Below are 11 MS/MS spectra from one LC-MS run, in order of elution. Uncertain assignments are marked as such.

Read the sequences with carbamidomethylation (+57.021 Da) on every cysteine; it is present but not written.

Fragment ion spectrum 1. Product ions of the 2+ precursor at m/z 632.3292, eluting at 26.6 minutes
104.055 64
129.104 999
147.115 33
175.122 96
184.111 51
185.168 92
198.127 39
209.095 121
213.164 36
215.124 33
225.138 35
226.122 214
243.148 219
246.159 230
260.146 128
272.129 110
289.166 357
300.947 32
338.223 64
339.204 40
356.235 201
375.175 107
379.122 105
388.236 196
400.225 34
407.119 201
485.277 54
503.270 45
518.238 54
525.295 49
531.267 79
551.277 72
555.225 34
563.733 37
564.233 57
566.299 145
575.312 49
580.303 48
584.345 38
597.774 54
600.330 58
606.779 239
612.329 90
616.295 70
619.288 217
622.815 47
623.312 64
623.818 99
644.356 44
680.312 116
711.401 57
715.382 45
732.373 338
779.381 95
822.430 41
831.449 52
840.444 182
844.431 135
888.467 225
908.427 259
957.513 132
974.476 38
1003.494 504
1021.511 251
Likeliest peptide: NKIEVAM[+15.9949]TDAR
Confidence in the match: 99%
Peak assignments:
104.055 64 immonium M
129.104 999 unknown
147.115 33 unknown
175.122 96 y1
184.111 51 unknown
185.168 92 unknown
198.127 39 unknown
209.095 121 unknown
213.164 36 unknown
215.124 33 unknown
225.138 35 b2-H2O
226.122 214 b2-NH3
243.148 219 b2
246.159 230 y2
260.146 128 unknown
272.129 110 unknown
289.166 357 unknown
300.947 32 unknown
338.223 64 b3-H2O
339.204 40 b3-NH3
356.235 201 b3
375.175 107 unknown
379.122 105 unknown
388.236 196 unknown
400.225 34 unknown
407.119 201 unknown
485.277 54 b4
503.270 45 unknown
518.238 54 unknown
525.295 49 unknown
531.267 79 unknown
551.277 72 unknown
555.225 34 unknown
563.733 37 unknown
564.233 57 unknown
566.299 145 y10-H2O++
575.312 49 y10++
580.303 48 unknown
584.345 38 b5
597.774 54 unknown
600.330 58 p-CH4SO++
606.779 239 unknown
612.329 90 unknown
616.295 70 unknown
619.288 217 unknown
622.815 47 unknown
623.312 64 unknown
623.818 99 p-NH3++
644.356 44 unknown
680.312 116 y6
711.401 57 unknown
715.382 45 y7-CH4SO
732.373 338 unknown
779.381 95 y7
822.430 41 unknown
831.449 52 unknown
840.444 182 unknown
844.431 135 y8-CH4SO
888.467 225 unknown
908.427 259 y8
957.513 132 y9-CH4SO
974.476 38 unknown
1003.494 504 y9-H2O
1021.511 251 y9

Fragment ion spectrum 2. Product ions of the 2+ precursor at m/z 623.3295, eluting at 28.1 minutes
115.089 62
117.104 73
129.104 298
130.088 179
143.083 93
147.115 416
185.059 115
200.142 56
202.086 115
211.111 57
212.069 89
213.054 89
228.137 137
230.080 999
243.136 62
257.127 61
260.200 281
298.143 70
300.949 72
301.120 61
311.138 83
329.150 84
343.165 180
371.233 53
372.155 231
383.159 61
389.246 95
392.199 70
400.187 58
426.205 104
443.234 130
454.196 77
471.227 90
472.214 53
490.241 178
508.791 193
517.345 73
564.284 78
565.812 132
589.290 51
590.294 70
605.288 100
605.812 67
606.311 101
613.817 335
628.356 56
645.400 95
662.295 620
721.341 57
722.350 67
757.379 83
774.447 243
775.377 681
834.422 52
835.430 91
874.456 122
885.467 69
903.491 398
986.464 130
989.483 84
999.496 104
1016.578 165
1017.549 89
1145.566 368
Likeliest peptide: DNLEEQKELK
Confidence in the match: 99%
Peak assignments:
115.089 62 unknown
117.104 73 unknown
129.104 298 y1-H2O
130.088 179 y1-NH3
143.083 93 unknown
147.115 416 y1
185.059 115 unknown
200.142 56 internal-NL-CO
202.086 115 a2
211.111 57 unknown
212.069 89 b2-H2O
213.054 89 b2-NH3
228.137 137 internal-NL
230.080 999 b2
243.136 62 internal-LE
257.127 61 unknown
260.200 281 y2
298.143 70 unknown
300.949 72 unknown
301.120 61 unknown
311.138 83 unknown
329.150 84 unknown
343.165 180 b3
371.233 53 y3-H2O
372.155 231 unknown
383.159 61 unknown
389.246 95 y3
392.199 70 unknown
400.187 58 unknown
426.205 104 unknown
443.234 130 unknown
454.196 77 b4-H2O
471.227 90 unknown
472.214 53 b4
490.241 178 unknown
508.791 193 y8++
517.345 73 y4
564.284 78 unknown
565.812 132 y9++
589.290 51 unknown
590.294 70 unknown
605.288 100 unknown
605.812 67 unknown
606.311 101 unknown
613.817 335 unknown
628.356 56 unknown
645.400 95 y5
662.295 620 unknown
721.341 57 unknown
722.350 67 unknown
757.379 83 unknown
774.447 243 y6
775.377 681 unknown
834.422 52 unknown
835.430 91 unknown
874.456 122 unknown
885.467 69 unknown
903.491 398 y7
986.464 130 b8
989.483 84 unknown
999.496 104 unknown
1016.578 165 y8
1017.549 89 unknown
1145.566 368 unknown

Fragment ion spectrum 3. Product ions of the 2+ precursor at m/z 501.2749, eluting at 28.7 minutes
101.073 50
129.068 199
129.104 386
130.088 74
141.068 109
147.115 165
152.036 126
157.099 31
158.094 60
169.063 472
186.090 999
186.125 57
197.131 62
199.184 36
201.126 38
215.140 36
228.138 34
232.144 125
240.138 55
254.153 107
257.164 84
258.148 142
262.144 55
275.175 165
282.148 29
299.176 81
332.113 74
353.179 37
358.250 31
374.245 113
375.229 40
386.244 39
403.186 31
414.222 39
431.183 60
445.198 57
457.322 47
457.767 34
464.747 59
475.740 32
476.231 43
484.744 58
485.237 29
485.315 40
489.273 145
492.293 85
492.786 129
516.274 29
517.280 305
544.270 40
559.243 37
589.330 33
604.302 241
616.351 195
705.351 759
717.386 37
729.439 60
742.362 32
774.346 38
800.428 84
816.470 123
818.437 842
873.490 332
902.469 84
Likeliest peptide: VGQQDVIDK
Confidence in the match: 90%
Peak assignments:
101.073 50 immonium Q
129.068 199 unknown
129.104 386 a2
130.088 74 y1-NH3
141.068 109 unknown
147.115 165 y1
152.036 126 unknown
157.099 31 b2
158.094 60 unknown
169.063 472 unknown
186.090 999 unknown
186.125 57 unknown
197.131 62 unknown
199.184 36 unknown
201.126 38 unknown
215.140 36 unknown
228.138 34 unknown
232.144 125 unknown
240.138 55 unknown
254.153 107 unknown
257.164 84 a3
258.148 142 unknown
262.144 55 y2
275.175 165 unknown
282.148 29 unknown
299.176 81 unknown
332.113 74 unknown
353.179 37 unknown
358.250 31 unknown
374.245 113 unknown
375.229 40 y3
386.244 39 unknown
403.186 31 unknown
414.222 39 y7-H2O++
431.183 60 unknown
445.198 57 unknown
457.322 47 unknown
457.767 34 unknown
464.747 59 unknown
475.740 32 unknown
476.231 43 unknown
484.744 58 unknown
485.237 29 unknown
485.315 40 unknown
489.273 145 unknown
492.293 85 unknown
492.786 129 unknown
516.274 29 unknown
517.280 305 unknown
544.270 40 unknown
559.243 37 unknown
589.330 33 y5
604.302 241 unknown
616.351 195 unknown
705.351 759 unknown
717.386 37 y6
729.439 60 unknown
742.362 32 unknown
774.346 38 unknown
800.428 84 unknown
816.470 123 unknown
818.437 842 unknown
873.490 332 unknown
902.469 84 y8
Apparently also in the isolation window: KGSLVGVEGR, 2+, precursor 501.30. Ions: 186.125: b2, 232.144: y2, 386.244: b4, 485.315: b5, 517.280: y5, 616.351: y6, 729.439: y7, 816.470: y8, 873.490: y9

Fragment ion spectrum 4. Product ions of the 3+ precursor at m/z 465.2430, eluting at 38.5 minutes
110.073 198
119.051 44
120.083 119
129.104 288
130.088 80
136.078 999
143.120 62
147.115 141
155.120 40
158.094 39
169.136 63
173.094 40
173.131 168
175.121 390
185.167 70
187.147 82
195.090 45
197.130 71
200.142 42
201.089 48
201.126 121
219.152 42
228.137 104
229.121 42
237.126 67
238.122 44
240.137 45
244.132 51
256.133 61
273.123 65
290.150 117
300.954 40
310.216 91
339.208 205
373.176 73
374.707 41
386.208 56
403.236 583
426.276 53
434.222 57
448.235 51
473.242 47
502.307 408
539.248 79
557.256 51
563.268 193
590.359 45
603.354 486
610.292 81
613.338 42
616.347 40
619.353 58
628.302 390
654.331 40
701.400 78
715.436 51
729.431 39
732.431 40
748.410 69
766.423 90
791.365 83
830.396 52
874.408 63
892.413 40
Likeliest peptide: KDEPSAYTVLDR
Confidence in the match: 99%
Peak assignments:
110.073 198 unknown
119.051 44 unknown
120.083 119 unknown
129.104 288 unknown
130.088 80 unknown
136.078 999 immonium Y
143.120 62 unknown
147.115 141 unknown
155.120 40 unknown
158.094 39 y1-NH3
169.136 63 unknown
173.094 40 unknown
173.131 168 internal-TV-CO
175.121 390 y1
185.167 70 unknown
187.147 82 unknown
195.090 45 unknown
197.130 71 unknown
200.142 42 unknown
201.089 48 unknown
201.126 121 internal-TV
219.152 42 unknown
228.137 104 unknown
229.121 42 internal-LD
237.126 67 unknown
238.122 44 internal-PSA-H2O
240.137 45 unknown
244.132 51 b2
256.133 61 internal-PSA
273.123 65 y2-NH3
290.150 117 y2
300.954 40 unknown
310.216 91 unknown
339.208 205 unknown
373.176 73 b3
374.707 41 y6-H2O++
386.208 56 y3-NH3
403.236 583 y3
426.276 53 unknown
434.222 57 unknown
448.235 51 unknown
473.242 47 unknown
502.307 408 y4
539.248 79 b5-H2O
557.256 51 b5
563.268 193 unknown
590.359 45 unknown
603.354 486 y5
610.292 81 unknown
613.338 42 unknown
616.347 40 unknown
619.353 58 unknown
628.302 390 b6
654.331 40 unknown
701.400 78 unknown
715.436 51 unknown
729.431 39 unknown
732.431 40 unknown
748.410 69 y6-H2O
766.423 90 y6
791.365 83 b7
830.396 52 unknown
874.408 63 b8-H2O
892.413 40 b8

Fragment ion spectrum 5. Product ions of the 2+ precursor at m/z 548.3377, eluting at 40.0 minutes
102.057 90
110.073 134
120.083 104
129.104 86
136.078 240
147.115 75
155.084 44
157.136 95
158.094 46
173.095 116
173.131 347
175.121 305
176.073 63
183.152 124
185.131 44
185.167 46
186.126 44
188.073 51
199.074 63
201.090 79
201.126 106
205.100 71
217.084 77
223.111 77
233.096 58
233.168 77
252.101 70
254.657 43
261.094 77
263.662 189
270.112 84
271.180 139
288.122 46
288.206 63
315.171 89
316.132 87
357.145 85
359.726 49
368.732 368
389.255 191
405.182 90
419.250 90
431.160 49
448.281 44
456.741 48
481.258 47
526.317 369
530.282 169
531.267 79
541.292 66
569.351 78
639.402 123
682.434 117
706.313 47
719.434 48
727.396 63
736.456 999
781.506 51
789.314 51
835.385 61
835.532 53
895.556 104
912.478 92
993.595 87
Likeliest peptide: SLNVIHTALK
Confidence in the match: 90%
Peak assignments:
102.057 90 unknown
110.073 134 immonium H
120.083 104 unknown
129.104 86 y1-H2O
136.078 240 unknown
147.115 75 y1
155.084 44 unknown
157.136 95 unknown
158.094 46 unknown
173.095 116 unknown
173.131 347 a2
175.121 305 unknown
176.073 63 unknown
183.152 124 unknown
185.131 44 unknown
185.167 46 unknown
186.126 44 unknown
188.073 51 unknown
199.074 63 unknown
201.090 79 unknown
201.126 106 b2
205.100 71 unknown
217.084 77 unknown
223.111 77 unknown
233.096 58 unknown
233.168 77 unknown
252.101 70 unknown
254.657 43 unknown
261.094 77 unknown
263.662 189 unknown
270.112 84 unknown
271.180 139 unknown
288.122 46 unknown
288.206 63 unknown
315.171 89 b3
316.132 87 unknown
357.145 85 unknown
359.726 49 unknown
368.732 368 unknown
389.255 191 unknown
405.182 90 unknown
419.250 90 unknown
431.160 49 unknown
448.281 44 y8++
456.741 48 unknown
481.258 47 unknown
526.317 369 unknown
530.282 169 unknown
531.267 79 unknown
541.292 66 unknown
569.351 78 y5
639.402 123 unknown
682.434 117 y6
706.313 47 unknown
719.434 48 unknown
727.396 63 unknown
736.456 999 unknown
781.506 51 y7
789.314 51 unknown
835.385 61 unknown
835.532 53 unknown
895.556 104 y8
912.478 92 unknown
993.595 87 unknown

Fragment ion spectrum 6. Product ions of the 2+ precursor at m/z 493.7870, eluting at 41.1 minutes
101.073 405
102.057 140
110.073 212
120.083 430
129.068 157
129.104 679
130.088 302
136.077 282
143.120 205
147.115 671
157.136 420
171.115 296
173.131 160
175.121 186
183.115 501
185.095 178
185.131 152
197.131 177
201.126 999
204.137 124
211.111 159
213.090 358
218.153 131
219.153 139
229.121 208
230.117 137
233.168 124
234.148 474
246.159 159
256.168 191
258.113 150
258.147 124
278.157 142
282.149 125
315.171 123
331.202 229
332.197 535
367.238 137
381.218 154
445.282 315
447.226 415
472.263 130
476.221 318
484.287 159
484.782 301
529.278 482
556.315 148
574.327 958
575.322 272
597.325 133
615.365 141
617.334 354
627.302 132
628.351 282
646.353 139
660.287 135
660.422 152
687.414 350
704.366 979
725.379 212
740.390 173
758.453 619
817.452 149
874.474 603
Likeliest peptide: EVAIELNAK
Confidence in the match: 99%
Peak assignments:
101.073 405 unknown
102.057 140 a1
110.073 212 unknown
120.083 430 unknown
129.068 157 unknown
129.104 679 y1-H2O
130.088 302 y1-NH3
136.077 282 unknown
143.120 205 unknown
147.115 671 y1
157.136 420 unknown
171.115 296 unknown
173.131 160 unknown
175.121 186 unknown
183.115 501 unknown
185.095 178 unknown
185.131 152 unknown
197.131 177 unknown
201.126 999 a2
204.137 124 unknown
211.111 159 b2-H2O
213.090 358 unknown
218.153 131 y2
219.153 139 unknown
229.121 208 b2
230.117 137 unknown
233.168 124 unknown
234.148 474 unknown
246.159 159 unknown
256.168 191 unknown
258.113 150 unknown
258.147 124 unknown
278.157 142 unknown
282.149 125 b3-H2O
315.171 123 y3-NH3
331.202 229 unknown
332.197 535 y3
367.238 137 unknown
381.218 154 unknown
445.282 315 y4
447.226 415 unknown
472.263 130 unknown
476.221 318 unknown
484.287 159 unknown
484.782 301 p-H2O++
529.278 482 unknown
556.315 148 y5-H2O
574.327 958 y5
575.322 272 unknown
597.325 133 unknown
615.365 141 unknown
617.334 354 unknown
627.302 132 unknown
628.351 282 unknown
646.353 139 unknown
660.287 135 unknown
660.422 152 unknown
687.414 350 y6
704.366 979 unknown
725.379 212 unknown
740.390 173 unknown
758.453 619 y7
817.452 149 unknown
874.474 603 unknown

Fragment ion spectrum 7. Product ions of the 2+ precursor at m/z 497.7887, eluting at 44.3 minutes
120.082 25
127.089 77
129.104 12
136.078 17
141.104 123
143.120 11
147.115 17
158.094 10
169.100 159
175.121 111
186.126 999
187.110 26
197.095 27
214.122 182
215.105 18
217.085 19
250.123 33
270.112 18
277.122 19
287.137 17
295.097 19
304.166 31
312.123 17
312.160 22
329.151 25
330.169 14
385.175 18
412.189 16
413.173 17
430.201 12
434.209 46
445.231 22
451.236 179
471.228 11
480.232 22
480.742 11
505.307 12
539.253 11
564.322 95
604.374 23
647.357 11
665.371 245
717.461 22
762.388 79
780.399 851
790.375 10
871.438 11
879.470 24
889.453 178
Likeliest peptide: NYLVTLGSK
Confidence in the match: 90%
Peak assignments:
120.082 25 unknown
127.089 77 unknown
129.104 12 unknown
136.078 17 immonium Y
141.104 123 unknown
143.120 11 unknown
147.115 17 y1
158.094 10 unknown
169.100 159 unknown
175.121 111 unknown
186.126 999 unknown
187.110 26 unknown
197.095 27 unknown
214.122 182 unknown
215.105 18 unknown
217.085 19 unknown
250.123 33 a2
270.112 18 unknown
277.122 19 unknown
287.137 17 unknown
295.097 19 unknown
304.166 31 unknown
312.123 17 unknown
312.160 22 unknown
329.151 25 unknown
330.169 14 unknown
385.175 18 unknown
412.189 16 unknown
413.173 17 unknown
430.201 12 unknown
434.209 46 unknown
445.231 22 unknown
451.236 179 unknown
471.228 11 unknown
480.232 22 unknown
480.742 11 unknown
505.307 12 y5
539.253 11 unknown
564.322 95 unknown
604.374 23 y6
647.357 11 unknown
665.371 245 unknown
717.461 22 y7
762.388 79 unknown
780.399 851 unknown
790.375 10 unknown
871.438 11 unknown
879.470 24 unknown
889.453 178 unknown

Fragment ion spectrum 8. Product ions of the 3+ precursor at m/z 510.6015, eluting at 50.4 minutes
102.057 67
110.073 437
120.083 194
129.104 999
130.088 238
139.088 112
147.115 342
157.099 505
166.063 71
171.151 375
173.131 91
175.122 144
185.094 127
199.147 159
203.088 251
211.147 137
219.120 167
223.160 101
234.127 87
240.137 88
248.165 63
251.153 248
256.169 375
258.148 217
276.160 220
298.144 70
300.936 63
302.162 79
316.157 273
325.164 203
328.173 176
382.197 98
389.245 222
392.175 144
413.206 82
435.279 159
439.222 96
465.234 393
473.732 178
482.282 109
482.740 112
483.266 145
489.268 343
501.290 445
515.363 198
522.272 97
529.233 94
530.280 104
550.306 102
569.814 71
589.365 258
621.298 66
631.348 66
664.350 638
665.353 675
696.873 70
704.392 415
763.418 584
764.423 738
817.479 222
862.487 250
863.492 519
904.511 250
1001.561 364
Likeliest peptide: M[+15.9949]MLHPSIDSLLEK
Confidence in the match: 55%
Other contenders: MM[+15.9949]LHPSIDSLLEK, probability 45%
The doubt is over which residue is modified.
Peak assignments under the best match:
102.057 67 immonium E
110.073 437 immonium H
120.083 194 unknown
129.104 999 y1-H2O
130.088 238 y1-NH3
139.088 112 unknown
147.115 342 y1
157.099 505 unknown
166.063 71 unknown
171.151 375 unknown
173.131 91 unknown
175.122 144 unknown
185.094 127 unknown
199.147 159 unknown
203.088 251 unknown
211.147 137 unknown
219.120 167 unknown
223.160 101 unknown
234.127 87 unknown
240.137 88 unknown
248.165 63 unknown
251.153 248 unknown
256.169 375 unknown
258.148 217 y2-H2O
276.160 220 y2
298.144 70 internal-SID-H2O
300.936 63 unknown
302.162 79 unknown
316.157 273 internal-SID
325.164 203 unknown
328.173 176 b3-CH4SO
382.197 98 internal-MLH
389.245 222 y3
392.175 144 b3
413.206 82 internal-PSID
435.279 159 unknown
439.222 96 unknown
465.234 393 b4-CH4SO
473.732 178 unknown
482.282 109 unknown
482.740 112 unknown
483.266 145 unknown
489.268 343 p-CH4SO+++
501.290 445 y9++
515.363 198 unknown
522.272 97 unknown
529.233 94 b4
530.280 104 unknown
550.306 102 unknown
569.814 71 y10++
589.365 258 y5
621.298 66 unknown
631.348 66 unknown
664.350 638 unknown
665.353 675 unknown
696.873 70 unknown
704.392 415 y6
763.418 584 unknown
764.423 738 unknown
817.479 222 y7
862.487 250 unknown
863.492 519 unknown
904.511 250 y8
1001.561 364 y9
Apparently also in the isolation window: GVVVNDFLR, 2+, precursor 509.80. Ions: 157.099: b2, 175.122: y1, 256.169: b3, 435.279: y3, 550.306: y4, 664.350: y5, 763.418: y6, 862.487: y7

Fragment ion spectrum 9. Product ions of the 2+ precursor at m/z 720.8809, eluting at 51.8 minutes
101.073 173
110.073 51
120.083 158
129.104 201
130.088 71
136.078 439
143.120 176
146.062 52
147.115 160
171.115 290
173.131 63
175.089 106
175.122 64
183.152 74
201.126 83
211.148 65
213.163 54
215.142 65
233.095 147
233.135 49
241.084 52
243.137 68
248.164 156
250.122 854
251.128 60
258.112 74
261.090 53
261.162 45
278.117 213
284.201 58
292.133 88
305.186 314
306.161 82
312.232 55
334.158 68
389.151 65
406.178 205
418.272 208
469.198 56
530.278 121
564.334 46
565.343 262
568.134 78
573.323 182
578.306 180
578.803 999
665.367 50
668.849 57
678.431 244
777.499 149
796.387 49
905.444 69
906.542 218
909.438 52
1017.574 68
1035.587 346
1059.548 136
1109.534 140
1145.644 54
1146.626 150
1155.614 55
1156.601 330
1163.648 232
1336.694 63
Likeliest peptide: NYQEEVLFIGTK
Confidence in the match: 99%
Peak assignments:
101.073 173 immonium Q
110.073 51 unknown
120.083 158 immonium F
129.104 201 y1-H2O
130.088 71 y1-NH3
136.078 439 immonium Y
143.120 176 internal-IG-CO
146.062 52 unknown
147.115 160 y1
171.115 290 internal-IG
173.131 63 unknown
175.089 106 unknown
175.122 64 unknown
183.152 74 unknown
201.126 83 unknown
211.148 65 unknown
213.163 54 internal-VL
215.142 65 unknown
233.095 147 unknown
233.135 49 unknown
241.084 52 unknown
243.137 68 unknown
248.164 156 y2
250.122 854 a2
251.128 60 unknown
258.112 74 internal-QE
261.090 53 b2-NH3
261.162 45 internal-LF
278.117 213 b2
284.201 58 unknown
292.133 88 internal-YQ
305.186 314 y3
306.161 82 unknown
312.232 55 unknown
334.158 68 unknown
389.151 65 b3-NH3
406.178 205 b3
418.272 208 y4
469.198 56 unknown
530.278 121 unknown
564.334 46 unknown
565.343 262 y5
568.134 78 unknown
573.323 182 y10-H2O++
578.306 180 unknown
578.803 999 unknown
665.367 50 unknown
668.849 57 unknown
678.431 244 y6
777.499 149 y7
796.387 49 unknown
905.444 69 unknown
906.542 218 y8
909.438 52 unknown
1017.574 68 y9-H2O
1035.587 346 y9
1059.548 136 unknown
1109.534 140 unknown
1145.644 54 y10-H2O
1146.626 150 y10-NH3
1155.614 55 unknown
1156.601 330 unknown
1163.648 232 y10
1336.694 63 unknown

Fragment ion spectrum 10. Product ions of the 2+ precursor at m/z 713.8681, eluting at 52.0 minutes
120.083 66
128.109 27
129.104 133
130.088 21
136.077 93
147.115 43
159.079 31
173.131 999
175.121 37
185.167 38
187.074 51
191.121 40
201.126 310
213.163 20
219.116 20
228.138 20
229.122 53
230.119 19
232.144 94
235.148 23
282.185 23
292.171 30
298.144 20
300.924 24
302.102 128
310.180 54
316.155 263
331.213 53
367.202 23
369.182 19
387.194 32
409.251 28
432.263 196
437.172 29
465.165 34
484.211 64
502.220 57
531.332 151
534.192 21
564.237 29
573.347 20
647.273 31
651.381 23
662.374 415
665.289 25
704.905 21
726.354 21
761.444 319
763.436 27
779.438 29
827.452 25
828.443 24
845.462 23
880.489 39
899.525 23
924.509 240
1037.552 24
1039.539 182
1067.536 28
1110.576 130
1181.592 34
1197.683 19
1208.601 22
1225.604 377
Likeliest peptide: SIDADYVMVTVGR selected as M+1
Confidence in the match: 90%
Peak assignments:
120.083 66 unknown
128.109 27 unknown
129.104 133 unknown
130.088 21 unknown
136.077 93 immonium Y
147.115 43 unknown
159.079 31 internal-DA-CO
173.131 999 a2
175.121 37 y1
185.167 38 unknown
187.074 51 internal-DA
191.121 40 unknown
201.126 310 b2
213.163 20 unknown
219.116 20 unknown
228.138 20 unknown
229.122 53 internal-ID
230.119 19 unknown
232.144 94 y2
235.148 23 unknown
282.185 23 unknown
292.171 30 unknown
298.144 20 b3-H2O
300.924 24 unknown
302.102 128 internal-DAD
310.180 54 unknown
316.155 263 b3
331.213 53 y3
367.202 23 unknown
369.182 19 b4-H2O
387.194 32 b4
409.251 28 unknown
432.263 196 y4
437.172 29 unknown
465.165 34 internal-DADY
484.211 64 b5-H2O
502.220 57 b5
531.332 151 y5
534.192 21 unknown
564.237 29 unknown
573.347 20 unknown
647.273 31 b6-H2O
651.381 23 unknown
662.374 415 y6
665.289 25 b6
704.905 21 unknown
726.354 21 unknown
761.444 319 y7
763.436 27 unknown
779.438 29 unknown
827.452 25 unknown
828.443 24 unknown
845.462 23 unknown
880.489 39 unknown
899.525 23 unknown
924.509 240 y8
1037.552 24 unknown
1039.539 182 y9
1067.536 28 unknown
1110.576 130 y10
1181.592 34 unknown
1197.683 19 unknown
1208.601 22 unknown
1225.604 377 y11

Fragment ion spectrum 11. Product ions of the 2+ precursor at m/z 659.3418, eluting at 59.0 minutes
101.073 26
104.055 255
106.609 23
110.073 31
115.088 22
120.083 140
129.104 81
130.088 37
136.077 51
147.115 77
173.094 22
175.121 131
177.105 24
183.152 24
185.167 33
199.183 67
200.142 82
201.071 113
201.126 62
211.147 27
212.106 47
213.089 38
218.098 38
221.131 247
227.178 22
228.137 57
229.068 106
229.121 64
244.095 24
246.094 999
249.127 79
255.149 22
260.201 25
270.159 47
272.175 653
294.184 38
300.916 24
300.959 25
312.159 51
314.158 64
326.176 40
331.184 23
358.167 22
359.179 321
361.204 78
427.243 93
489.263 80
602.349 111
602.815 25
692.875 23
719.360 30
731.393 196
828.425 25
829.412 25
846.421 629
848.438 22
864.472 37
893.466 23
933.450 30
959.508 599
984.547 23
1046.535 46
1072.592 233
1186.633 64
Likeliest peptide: MNIIDELQWR
Confidence in the match: 99%
Peak assignments:
101.073 26 immonium Q
104.055 255 immonium M
106.609 23 unknown
110.073 31 unknown
115.088 22 unknown
120.083 140 unknown
129.104 81 unknown
130.088 37 unknown
136.077 51 unknown
147.115 77 unknown
173.094 22 unknown
175.121 131 y1
177.105 24 unknown
183.152 24 unknown
185.167 33 unknown
199.183 67 internal-II-CO
200.142 82 internal-NI-CO
201.071 113 unknown
201.126 62 internal-ID-CO
211.147 27 unknown
212.106 47 unknown
213.089 38 unknown
218.098 38 a2
221.131 247 unknown
227.178 22 internal-II
228.137 57 internal-NI
229.068 106 b2-NH3
229.121 64 internal-ID
244.095 24 unknown
246.094 999 b2
249.127 79 unknown
255.149 22 unknown
260.201 25 unknown
270.159 47 unknown
272.175 653 unknown
294.184 38 unknown
300.916 24 unknown
300.959 25 unknown
312.159 51 unknown
314.158 64 unknown
326.176 40 unknown
331.184 23 a3
358.167 22 internal-IDE
359.179 321 b3
361.204 78 y2
427.243 93 unknown
489.263 80 y3
602.349 111 y4
602.815 25 unknown
692.875 23 unknown
719.360 30 unknown
731.393 196 y5
828.425 25 unknown
829.412 25 unknown
846.421 629 y6
848.438 22 unknown
864.472 37 unknown
893.466 23 unknown
933.450 30 unknown
959.508 599 y7
984.547 23 unknown
1046.535 46 unknown
1072.592 233 y8
1186.633 64 y9

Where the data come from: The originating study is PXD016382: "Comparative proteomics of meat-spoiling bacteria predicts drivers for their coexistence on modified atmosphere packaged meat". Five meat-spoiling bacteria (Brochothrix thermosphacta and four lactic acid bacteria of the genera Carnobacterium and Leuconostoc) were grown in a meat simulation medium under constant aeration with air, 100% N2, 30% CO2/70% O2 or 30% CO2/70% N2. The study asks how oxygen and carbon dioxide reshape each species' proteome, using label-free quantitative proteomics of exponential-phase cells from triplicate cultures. Experimental condition: material: bacterial cells; medium: meat simulation medium; time: exponential growth phase. enzyme=trypsin. Spectra were recorded on Q Exactive HF-X using HCD fragmentation.